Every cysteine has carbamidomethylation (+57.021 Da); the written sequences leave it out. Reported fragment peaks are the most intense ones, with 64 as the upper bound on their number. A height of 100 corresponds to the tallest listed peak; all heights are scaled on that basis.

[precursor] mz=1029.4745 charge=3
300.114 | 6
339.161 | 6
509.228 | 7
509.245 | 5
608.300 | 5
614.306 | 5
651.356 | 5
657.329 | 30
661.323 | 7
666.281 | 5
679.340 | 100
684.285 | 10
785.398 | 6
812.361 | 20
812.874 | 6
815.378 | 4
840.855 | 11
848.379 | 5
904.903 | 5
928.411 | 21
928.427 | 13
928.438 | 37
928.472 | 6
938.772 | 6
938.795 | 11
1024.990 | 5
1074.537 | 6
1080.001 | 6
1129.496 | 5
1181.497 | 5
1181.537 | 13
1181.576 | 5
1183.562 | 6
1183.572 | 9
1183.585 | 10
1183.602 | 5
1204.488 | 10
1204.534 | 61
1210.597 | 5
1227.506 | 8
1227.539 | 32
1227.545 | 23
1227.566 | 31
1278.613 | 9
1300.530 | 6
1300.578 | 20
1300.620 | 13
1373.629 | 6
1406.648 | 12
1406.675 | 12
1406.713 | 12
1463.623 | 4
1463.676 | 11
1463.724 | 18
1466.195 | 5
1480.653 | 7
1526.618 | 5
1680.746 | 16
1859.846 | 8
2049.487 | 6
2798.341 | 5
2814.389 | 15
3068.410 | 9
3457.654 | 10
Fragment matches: 614.306 [y6] | 815.378 [y9 +GGS] | 928.427 [y10 +P[Oxidation]] | 1227.545 [y13 +P[Oxidation]GE] | 812.361 [y17^2] | 1680.746 [y18 +G] | 840.855 [y18^2] | 904.903 [y19^2 +Q] | 1204.534 [y25^2] | 1373.629 [y29^2] | 608.300 [b7] | 679.340 [b8 +A] | 1074.537 [b12] | 1278.613 [b14 +GF] | 1406.675 [b15 +Q] | 1463.676 [b16 +G] | 1859.846 [b20] | 661.323 [b8-H2O] | 928.438 [b11-H2O]
Candidate peptides:
* GLP[Oxidation]GPP[Oxidation]GAP[Oxidation]GPQGFQGPP[Oxidation]GEP[Oxidation]GEP[Oxidation]GGSGPMGPR, outside chance, 35%

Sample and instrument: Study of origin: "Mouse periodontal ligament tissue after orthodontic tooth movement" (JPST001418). Species: Mus musculus. Sample details: strain: C57BL/6J; material: periodontal ligament, distal side (tension); treatment: none (contralateral control molar); time: 14 days. Digestion protease: trypsin. MS instrument: TripleTOF 5600.